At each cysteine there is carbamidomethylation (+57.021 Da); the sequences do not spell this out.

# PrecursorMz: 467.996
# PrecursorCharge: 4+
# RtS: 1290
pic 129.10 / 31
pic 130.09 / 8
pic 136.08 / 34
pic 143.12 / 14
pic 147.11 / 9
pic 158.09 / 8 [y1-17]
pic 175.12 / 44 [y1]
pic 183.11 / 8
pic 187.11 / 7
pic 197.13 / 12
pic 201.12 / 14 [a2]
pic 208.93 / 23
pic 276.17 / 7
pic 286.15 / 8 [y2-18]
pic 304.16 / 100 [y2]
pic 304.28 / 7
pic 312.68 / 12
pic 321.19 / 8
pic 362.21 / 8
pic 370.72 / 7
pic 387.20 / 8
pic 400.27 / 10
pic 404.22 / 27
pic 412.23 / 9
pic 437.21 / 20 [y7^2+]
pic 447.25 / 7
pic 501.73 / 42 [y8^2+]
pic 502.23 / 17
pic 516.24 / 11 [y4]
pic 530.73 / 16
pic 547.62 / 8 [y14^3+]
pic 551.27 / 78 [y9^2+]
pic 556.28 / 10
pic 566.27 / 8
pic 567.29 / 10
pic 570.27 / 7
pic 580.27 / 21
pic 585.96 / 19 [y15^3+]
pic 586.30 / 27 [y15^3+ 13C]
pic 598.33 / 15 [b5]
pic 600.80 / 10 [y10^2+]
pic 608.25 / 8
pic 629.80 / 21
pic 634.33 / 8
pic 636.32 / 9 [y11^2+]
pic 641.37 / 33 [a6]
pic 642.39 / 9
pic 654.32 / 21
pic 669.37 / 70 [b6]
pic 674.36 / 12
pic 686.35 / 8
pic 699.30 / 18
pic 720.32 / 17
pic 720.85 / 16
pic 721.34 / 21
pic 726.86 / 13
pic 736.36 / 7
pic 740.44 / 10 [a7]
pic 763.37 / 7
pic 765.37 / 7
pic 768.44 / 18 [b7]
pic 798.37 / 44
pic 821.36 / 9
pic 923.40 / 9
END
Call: IDRVNAVVESNRPDER, probability 99%
Bond coverage: 10 of 15; Protein match: Putative 26s proteasome regulatory complex subunit (TGGT1_238180, S7URU8); Position in protein: 375-390; Protein's organism: Toxoplasma gondii

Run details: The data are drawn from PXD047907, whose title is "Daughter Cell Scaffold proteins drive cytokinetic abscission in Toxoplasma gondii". Source species: Toxoplasma gondii GT1. The study characterises Daughter Cell Scaffold proteins (DCS1, DCS2, PP2A-B2/DCS3) needed for cytokinetic abscission in Toxoplasma gondii tachyzoites. HA-tagged auxin-degradable strains and the parental Tir1 strain were used in anti-HA co-immunoprecipitations, with input and bound fractions analysed by mass spectrometry to find interacting partners. Cleavage enzyme: trypsin. Note that the instrument was Q Exactive.